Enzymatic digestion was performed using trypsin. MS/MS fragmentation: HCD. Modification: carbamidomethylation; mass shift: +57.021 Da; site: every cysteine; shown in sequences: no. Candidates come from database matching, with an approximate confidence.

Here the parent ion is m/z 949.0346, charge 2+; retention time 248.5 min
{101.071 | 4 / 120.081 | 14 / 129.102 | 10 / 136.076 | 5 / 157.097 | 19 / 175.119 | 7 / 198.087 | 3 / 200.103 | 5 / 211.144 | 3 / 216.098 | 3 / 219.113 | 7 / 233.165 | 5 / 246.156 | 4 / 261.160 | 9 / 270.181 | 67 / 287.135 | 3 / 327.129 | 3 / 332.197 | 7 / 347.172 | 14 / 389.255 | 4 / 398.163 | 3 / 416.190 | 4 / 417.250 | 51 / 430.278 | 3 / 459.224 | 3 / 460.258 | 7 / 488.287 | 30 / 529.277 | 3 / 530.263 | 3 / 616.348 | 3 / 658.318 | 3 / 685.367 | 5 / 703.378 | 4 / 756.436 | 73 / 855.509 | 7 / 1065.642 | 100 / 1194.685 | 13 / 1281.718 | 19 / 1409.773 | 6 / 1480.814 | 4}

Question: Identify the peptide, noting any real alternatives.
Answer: [Carbamyl]-ILFAQSEPLVPSAAALAR
Estimated confidence: 99%

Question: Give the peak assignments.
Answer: 101.071 = immonium Q, 120.081 = immonium F, 129.102 = a1, 157.097 = b1, 175.119 = y1, 198.087 = int(QS-H2O), 200.103 = int(AQ), 211.144 = int(PL), 216.098 = int(QS), 219.113 = int(FA), 233.165 = int(LF-CO), 246.156 = y2, 261.160 = int(LF), 270.181 = b2, 287.135 = int(AQS), 332.197 = int(LFA), 347.172 = int(FAQ), 389.255 = a3, 417.250 = b3, 430.278 = y4, 460.258 = int(LFAQ), 488.287 = b4, 616.348 = b5, 685.367 = b6-H2O, 703.378 = b6, 756.436 = y8, 855.509 = y9, 1065.642 = y11, 1194.685 = y12, 1281.718 = y13, 1409.773 = y14, 1480.814 = y15

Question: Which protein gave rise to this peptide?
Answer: Protein FAM83H (FAM83H, Q6ZRV2), residues 276 to 293.

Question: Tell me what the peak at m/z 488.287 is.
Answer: What appears at m/z 488.287 is b4, namely the first 4 residues (ILFA), charge 1+.